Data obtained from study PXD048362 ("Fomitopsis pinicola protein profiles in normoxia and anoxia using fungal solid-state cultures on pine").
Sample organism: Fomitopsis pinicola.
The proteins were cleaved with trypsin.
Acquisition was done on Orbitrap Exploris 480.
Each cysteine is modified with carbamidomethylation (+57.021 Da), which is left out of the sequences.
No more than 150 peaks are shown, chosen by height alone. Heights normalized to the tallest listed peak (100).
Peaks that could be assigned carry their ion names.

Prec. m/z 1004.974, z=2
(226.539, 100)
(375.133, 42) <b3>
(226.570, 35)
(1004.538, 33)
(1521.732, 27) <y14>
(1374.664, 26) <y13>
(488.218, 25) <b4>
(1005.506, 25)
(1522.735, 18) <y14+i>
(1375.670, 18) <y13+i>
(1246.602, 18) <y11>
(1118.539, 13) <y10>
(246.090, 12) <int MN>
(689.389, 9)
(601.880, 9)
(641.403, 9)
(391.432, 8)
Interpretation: [+42.0106]-SMNIFGAQATEEKAENAR
Est. probability: 0.90
Cleavages seen: 5 of 17; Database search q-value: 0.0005; Order taken from the database: S1-N3, G6-A7, A9-R18